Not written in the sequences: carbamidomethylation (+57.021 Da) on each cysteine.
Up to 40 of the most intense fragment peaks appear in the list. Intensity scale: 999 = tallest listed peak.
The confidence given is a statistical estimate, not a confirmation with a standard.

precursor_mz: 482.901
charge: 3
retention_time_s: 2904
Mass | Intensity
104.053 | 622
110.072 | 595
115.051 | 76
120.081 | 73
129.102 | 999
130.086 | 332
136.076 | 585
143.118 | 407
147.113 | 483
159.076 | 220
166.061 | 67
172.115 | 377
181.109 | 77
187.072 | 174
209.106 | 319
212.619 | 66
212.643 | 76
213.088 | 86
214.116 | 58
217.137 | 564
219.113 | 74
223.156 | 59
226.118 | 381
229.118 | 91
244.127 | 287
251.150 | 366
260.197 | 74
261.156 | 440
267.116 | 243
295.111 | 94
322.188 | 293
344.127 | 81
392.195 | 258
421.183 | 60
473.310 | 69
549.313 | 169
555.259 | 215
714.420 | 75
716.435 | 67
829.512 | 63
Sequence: GGLLHAPDMYMNK, confident
Molecular formula: C63H99N17O18S2; Explained intensity: 65%; Bond coverage: 6 of 12; Order not shown by the fragments: L3-A6, P7-M9
Labelled peaks:
ion	m/z
y_1	147.113
y_2	261.156
y_3	392.195
y_4	555.259
b_2	115.051
b_6	549.313
y_1-H2O	129.102
y_1-NH3	130.086
y_2-NH3	244.127
PD internal	213.088
LH-CO internal	223.156
LH internal	251.150
MY-CO internal	267.116
MY internal	295.111
LHA internal	322.188
PDM internal	344.127
HAPD internal	421.183
imm. M	104.053
imm. H	110.072
imm. Y	136.076

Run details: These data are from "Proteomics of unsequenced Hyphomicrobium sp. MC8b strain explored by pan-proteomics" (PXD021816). Organism: Hyphomicrobium sp. MC8b. Sample details: strain: MC8b; material: cells; medium: mineral minimal medium; time: exponential phase; genome: PRJEB40967. Proteins were proteolysed with trypsin. What were the spectra measured on? Q Exactive HF.